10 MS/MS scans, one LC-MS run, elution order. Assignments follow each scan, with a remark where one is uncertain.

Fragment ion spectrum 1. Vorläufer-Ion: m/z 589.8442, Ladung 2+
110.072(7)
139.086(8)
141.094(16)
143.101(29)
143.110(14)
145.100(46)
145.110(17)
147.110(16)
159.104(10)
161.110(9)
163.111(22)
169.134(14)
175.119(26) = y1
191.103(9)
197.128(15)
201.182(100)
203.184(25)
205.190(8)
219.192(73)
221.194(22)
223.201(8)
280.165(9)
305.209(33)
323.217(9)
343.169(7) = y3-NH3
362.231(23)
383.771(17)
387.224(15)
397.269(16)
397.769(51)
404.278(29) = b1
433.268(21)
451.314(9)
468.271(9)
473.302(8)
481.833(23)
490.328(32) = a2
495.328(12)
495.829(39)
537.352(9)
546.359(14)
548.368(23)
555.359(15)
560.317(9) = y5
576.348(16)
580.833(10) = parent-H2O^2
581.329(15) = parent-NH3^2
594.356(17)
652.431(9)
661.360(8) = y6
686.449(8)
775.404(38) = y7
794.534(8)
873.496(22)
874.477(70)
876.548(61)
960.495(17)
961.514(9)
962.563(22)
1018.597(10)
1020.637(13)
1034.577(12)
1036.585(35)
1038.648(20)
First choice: (itraq8)-VNTTVNAR
Assignment confidence: moderate

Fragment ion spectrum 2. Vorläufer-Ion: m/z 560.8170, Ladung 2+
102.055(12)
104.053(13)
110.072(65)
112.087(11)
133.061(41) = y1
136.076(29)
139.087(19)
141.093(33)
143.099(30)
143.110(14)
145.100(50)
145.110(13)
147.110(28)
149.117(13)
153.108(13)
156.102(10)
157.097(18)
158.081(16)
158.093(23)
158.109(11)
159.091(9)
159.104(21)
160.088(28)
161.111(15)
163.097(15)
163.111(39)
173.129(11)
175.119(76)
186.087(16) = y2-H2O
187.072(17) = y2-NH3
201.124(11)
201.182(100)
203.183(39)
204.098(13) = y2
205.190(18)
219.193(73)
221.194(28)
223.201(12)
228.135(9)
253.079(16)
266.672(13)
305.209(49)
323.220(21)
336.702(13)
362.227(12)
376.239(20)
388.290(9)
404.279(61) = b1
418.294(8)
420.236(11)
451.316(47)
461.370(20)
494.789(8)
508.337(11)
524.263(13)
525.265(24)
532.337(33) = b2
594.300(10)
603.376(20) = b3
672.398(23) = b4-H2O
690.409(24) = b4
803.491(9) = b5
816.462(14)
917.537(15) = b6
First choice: (itraq8)-VQASLNAN
Assignment confidence: very high
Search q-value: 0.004

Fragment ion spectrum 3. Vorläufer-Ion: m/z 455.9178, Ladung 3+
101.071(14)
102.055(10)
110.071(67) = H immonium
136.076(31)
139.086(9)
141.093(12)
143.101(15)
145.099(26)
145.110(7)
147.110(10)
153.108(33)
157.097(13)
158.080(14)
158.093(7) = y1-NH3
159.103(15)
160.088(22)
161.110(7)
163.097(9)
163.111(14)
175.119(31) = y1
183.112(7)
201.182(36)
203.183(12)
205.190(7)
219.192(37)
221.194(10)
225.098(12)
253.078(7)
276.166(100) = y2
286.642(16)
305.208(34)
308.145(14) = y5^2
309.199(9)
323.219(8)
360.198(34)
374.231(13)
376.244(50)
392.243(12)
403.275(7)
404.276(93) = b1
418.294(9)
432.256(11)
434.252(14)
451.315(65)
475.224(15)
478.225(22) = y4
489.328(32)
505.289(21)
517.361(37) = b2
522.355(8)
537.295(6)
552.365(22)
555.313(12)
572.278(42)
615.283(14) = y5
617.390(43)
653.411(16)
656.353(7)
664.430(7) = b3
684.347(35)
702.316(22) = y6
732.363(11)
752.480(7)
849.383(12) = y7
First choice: (itraq8)-VIFSHSDTR
Assignment confidence: very high
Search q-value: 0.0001

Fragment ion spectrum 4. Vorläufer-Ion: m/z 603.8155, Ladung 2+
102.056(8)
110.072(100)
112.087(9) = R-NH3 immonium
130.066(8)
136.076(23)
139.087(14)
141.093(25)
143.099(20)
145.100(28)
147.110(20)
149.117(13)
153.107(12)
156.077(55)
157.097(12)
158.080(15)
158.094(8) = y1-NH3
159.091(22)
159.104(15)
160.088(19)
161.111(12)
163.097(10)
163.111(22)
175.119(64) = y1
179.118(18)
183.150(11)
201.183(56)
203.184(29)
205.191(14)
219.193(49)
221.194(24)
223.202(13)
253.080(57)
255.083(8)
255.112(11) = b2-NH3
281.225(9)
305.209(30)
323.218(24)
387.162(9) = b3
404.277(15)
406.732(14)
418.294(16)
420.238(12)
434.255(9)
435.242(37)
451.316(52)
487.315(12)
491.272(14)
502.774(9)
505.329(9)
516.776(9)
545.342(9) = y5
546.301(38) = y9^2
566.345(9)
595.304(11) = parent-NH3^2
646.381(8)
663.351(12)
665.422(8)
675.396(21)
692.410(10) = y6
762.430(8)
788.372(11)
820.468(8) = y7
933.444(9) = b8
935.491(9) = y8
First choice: DRDQFASLVR
Assignment confidence: high
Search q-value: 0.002

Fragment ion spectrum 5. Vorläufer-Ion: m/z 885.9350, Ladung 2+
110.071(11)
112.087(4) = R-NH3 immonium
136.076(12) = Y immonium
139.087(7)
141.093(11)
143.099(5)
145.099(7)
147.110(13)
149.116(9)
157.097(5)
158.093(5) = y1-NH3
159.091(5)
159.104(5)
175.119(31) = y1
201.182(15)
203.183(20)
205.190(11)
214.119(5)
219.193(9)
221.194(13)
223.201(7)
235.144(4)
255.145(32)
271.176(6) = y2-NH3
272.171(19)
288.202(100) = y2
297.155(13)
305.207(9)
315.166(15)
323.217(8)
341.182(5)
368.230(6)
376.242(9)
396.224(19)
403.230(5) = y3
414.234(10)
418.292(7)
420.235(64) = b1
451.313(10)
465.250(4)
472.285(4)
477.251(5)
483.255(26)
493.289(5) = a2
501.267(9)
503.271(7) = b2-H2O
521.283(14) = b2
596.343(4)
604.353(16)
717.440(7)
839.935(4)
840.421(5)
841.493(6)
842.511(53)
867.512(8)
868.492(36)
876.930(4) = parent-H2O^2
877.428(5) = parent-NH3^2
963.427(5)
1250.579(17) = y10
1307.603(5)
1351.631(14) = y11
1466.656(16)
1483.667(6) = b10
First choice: (itraq8)-DTPANC(cam)LYEDIR
Assignment confidence: moderate

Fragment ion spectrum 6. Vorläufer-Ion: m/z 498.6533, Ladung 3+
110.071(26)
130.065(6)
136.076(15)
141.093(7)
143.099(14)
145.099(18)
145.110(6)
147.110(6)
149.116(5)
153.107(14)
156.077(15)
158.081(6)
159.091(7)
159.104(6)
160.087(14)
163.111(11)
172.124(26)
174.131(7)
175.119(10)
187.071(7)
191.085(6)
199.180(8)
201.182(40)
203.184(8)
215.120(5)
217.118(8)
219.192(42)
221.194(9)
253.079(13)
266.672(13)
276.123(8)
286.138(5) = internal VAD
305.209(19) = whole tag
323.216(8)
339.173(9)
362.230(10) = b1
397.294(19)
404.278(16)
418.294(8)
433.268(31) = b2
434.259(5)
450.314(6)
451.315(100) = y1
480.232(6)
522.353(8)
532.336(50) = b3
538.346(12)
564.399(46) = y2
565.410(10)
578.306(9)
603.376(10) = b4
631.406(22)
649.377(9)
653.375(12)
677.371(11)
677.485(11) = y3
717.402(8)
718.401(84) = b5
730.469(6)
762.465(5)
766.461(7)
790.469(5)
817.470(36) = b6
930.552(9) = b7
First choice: (itraq8)-GAVADVLIK(itraq8)
Assignment confidence: very high
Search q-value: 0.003

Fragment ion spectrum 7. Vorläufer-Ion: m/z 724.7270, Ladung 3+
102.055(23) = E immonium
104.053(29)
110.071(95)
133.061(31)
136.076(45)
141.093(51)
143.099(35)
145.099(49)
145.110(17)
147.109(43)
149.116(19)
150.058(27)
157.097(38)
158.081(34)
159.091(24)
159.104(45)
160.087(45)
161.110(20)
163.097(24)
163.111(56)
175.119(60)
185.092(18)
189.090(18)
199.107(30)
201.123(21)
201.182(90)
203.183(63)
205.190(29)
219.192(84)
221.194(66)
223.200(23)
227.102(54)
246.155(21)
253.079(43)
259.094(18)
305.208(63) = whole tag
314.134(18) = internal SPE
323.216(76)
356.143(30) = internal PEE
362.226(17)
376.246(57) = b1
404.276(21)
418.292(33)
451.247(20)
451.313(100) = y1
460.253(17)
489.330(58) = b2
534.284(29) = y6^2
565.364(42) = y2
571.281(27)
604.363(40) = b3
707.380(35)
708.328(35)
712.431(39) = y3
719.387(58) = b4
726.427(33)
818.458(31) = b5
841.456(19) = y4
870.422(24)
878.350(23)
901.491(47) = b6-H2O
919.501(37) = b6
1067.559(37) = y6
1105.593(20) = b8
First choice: (itraq8)-ALN(deam)DVTVSPEEFNK(itraq8)
Assignment confidence: very high
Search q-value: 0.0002

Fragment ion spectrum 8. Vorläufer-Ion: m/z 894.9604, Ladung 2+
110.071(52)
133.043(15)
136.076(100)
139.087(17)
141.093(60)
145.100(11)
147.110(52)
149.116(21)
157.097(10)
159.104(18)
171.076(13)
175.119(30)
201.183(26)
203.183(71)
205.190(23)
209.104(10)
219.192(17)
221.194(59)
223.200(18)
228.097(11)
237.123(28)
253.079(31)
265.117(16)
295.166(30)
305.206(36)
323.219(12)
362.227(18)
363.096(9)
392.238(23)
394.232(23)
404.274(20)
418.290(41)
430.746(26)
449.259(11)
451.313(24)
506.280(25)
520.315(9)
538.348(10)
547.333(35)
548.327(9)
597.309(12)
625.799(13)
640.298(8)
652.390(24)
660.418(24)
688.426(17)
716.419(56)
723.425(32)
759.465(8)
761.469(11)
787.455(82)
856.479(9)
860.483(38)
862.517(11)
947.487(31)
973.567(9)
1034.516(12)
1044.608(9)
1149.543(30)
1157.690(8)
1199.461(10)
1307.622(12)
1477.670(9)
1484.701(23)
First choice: unidentified

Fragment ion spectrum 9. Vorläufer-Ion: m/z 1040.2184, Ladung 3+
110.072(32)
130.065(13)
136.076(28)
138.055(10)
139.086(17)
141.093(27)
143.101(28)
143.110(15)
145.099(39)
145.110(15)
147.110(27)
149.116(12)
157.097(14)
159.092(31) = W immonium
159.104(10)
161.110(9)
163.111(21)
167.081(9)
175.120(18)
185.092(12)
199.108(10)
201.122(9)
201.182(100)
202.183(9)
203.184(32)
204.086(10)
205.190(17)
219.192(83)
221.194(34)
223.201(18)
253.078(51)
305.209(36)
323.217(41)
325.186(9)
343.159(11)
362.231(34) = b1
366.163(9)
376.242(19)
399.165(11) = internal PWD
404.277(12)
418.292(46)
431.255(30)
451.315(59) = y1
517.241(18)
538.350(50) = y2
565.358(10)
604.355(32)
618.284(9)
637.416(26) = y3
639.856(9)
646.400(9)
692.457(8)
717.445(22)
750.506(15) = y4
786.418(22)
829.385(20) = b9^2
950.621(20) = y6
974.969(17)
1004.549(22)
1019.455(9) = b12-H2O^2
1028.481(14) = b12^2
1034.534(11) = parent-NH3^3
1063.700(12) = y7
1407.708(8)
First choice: (itraq8)-GC(cam)P(ox)EGDK(itraq8)EC(cam)PWDISLLVSK(itraq8)
Assignment confidence: very low

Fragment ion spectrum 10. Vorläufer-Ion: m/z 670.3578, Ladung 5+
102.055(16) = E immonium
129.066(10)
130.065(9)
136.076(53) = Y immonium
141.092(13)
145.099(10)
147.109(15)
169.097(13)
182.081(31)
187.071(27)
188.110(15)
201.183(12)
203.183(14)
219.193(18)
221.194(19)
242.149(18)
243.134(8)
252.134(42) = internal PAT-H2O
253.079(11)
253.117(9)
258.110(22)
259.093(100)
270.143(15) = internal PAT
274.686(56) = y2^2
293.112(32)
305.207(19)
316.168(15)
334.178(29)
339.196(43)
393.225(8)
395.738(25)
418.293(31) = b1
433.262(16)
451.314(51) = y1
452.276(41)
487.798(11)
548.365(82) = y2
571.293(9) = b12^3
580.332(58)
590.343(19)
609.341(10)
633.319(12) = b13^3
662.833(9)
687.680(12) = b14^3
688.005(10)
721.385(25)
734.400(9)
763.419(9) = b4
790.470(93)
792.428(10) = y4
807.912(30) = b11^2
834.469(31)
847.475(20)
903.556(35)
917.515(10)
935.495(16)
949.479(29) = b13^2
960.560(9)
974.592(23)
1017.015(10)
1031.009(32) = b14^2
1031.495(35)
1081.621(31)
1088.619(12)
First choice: (itraq8)-LMVDDHNRDTLPWYPATILEDPK(itraq8)
Assignment confidence: low
Close rivals: (itraq8)-GSDILIAWVK(itraq8)DGEAFAQDRYGVGN(deam)R as its M+1 isotope, very low

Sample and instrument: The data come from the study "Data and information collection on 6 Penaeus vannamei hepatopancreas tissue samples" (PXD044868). The sample derives from Penaeus vannamei. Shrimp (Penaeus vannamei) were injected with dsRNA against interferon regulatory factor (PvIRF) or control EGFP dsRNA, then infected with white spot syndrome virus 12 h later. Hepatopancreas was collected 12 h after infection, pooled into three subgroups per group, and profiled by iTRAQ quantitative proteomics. Sample conditions: material: hepatopancreas; treatment: white spot syndrome virus infection; time: 12 h post infection. The protease used was trypsin. Recorded on Q Exactive HF.